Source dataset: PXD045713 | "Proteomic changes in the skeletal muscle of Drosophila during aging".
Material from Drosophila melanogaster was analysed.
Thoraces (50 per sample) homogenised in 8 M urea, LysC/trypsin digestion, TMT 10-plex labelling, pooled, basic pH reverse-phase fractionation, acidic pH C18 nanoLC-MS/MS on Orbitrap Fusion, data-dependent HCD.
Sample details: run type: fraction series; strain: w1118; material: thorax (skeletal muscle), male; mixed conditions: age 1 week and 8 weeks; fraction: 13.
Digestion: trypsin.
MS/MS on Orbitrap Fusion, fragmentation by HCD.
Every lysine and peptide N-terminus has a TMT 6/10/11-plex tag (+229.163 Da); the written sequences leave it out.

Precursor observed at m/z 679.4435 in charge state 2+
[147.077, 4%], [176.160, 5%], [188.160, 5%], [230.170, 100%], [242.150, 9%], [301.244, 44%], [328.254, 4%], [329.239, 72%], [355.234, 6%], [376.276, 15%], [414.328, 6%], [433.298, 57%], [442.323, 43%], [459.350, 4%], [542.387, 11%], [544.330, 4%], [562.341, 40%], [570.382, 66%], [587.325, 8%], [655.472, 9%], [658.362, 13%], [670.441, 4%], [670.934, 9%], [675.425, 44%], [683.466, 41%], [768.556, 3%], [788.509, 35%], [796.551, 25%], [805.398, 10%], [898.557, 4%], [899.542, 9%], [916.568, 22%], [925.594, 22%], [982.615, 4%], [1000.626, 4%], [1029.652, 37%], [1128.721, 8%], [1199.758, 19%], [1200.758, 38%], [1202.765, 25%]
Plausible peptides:
#1 VLQLLEGK | confident, 99%
Calculated mass: 1356.8746 Da
Error: -1.6 ppm
Share of listed intensity explained: 83%
Cleavages seen: 7 of 7
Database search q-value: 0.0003
Protein match: 3'(2'),5'-bisphosphate nucleotidase 1 (Dmel\CG7789, Q9VAG9)
Taxon: Drosophila melanogaster
Labelled peaks:
  230.17 cleaved tag
  242.15 int. LQ
  301.24 a_1
  329.24 b_1
  355.23 int. LQL
  376.28 y_1
  414.33 a_2
  433.30 y_2
  442.32 b_2
  542.39 a_3
  544.33 y_3-H2O
  562.34 y_3
  570.38 b_3
  655.47 a_4
  670.44 prec-H2O++
  670.93 prec-NH3++
  675.43 y_4
  683.47 b_4
  768.56 a_5
  788.51 y_5
  796.55 b_5
  898.56 y_6-H2O
  899.54 y_6-NH3
  916.57 y_6
  925.59 b_6
  982.62 b_7
  1029.65 y_7